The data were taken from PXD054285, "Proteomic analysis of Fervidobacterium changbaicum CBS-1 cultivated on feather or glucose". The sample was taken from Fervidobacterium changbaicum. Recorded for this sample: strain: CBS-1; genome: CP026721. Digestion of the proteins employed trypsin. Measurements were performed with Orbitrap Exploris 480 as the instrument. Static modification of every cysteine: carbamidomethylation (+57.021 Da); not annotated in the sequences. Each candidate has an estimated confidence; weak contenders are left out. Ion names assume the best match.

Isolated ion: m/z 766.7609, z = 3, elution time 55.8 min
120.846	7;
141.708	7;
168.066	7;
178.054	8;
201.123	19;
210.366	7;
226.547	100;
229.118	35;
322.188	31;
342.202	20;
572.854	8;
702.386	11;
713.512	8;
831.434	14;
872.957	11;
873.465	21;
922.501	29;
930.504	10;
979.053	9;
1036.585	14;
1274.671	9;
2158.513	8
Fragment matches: y(7) = 702.386 | y(8) = 831.434 | y(9) = 930.504 | y(12) = 1274.671 | y(16)²⁺ = 872.957 | y(17)²⁺ = 922.501 | y(18)²⁺ = 979.053 | b(2) = 229.118 | b(3) = 342.202 | a(2) = 201.123 | y(16)²⁺+i = 873.465
Sequence: VELIVLDNKTDKVEAANAVTR [0.90]
Elemental formula: C99H172N28O34 | Theoretical neutral mass: 2297.2591 Da | Intensity explained: 48% | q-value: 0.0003 | Protein match: Branched-chain amino acid ABC transporter substrate-binding protein (CBS1_07665, A0ABX5QSY0) | Protein positions: 59-79 | Observed mass: 2297.261 Da